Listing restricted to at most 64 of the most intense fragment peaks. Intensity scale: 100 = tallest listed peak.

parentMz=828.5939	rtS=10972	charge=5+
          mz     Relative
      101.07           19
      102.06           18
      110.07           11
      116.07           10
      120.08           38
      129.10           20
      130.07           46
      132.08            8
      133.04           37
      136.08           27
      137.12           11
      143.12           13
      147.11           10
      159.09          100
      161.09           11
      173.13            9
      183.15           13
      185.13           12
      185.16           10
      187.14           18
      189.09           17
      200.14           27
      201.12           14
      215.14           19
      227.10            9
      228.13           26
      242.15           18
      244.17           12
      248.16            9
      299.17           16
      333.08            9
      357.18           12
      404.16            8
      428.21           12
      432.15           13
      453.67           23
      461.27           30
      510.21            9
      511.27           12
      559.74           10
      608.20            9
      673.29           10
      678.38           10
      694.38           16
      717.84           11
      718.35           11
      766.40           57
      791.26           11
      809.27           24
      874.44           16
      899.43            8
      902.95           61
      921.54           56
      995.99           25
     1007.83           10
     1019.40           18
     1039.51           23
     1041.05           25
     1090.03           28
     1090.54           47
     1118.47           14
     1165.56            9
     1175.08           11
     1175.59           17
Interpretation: STC(+57.02)SGDSGGPLVC(+57.02)N(+0.98)GVLQGITSWGSEPC(+57.02)ALPERPSLYTK 0.70; STC(+57.02)SGDSGGPLVC(+57.02)NGVLQGITSWGSEPC(+57.02)ALPERPSLYTK selected as M+1 0.10; STC(+57.02)SGDSGGPLVC(+57.02)NGVLQ(+0.98)GITSWGSEPC(+57.02)ALPERPSLYTK 0.05
Observed mass: 4137.933 Da
Peak annotations (best match): 159.09 [Imm-W], 902.95 [y16²⁺], 766.40 [y13²⁺], 133.04 [Imm-C(cam)], 1090.03 [y19²⁺], 136.08 [Imm-Y], 995.99 [y17²⁺], 809.27 [b9], 1039.51 [y18²⁺], 129.10 [y1-H2O], 101.07 [Imm-Q], 1019.40 [b11], 102.06 [Imm-E], 1175.59 [y21²⁺ iso1], 189.09 [b2], 874.44 [y15²⁺], 299.17 [internal LQG], 1118.47 [b12], 432.15 [internal VC(+57.02)N(+0.98)G], 511.27 [y13³⁺], 791.26 [b9-H2O], 1175.08 [y21²⁺], 161.09 [a2], 116.07 [y2-NH3²⁺], 147.11 [y1], 1007.83 [y27³⁺], 608.20 [b6], 248.16 [y2], 333.08 [internal C(+57.02)N(+0.98)G]

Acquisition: The sample was obtained from Homo sapiens. The proteins had been digested by trypsin. These are HCD spectra.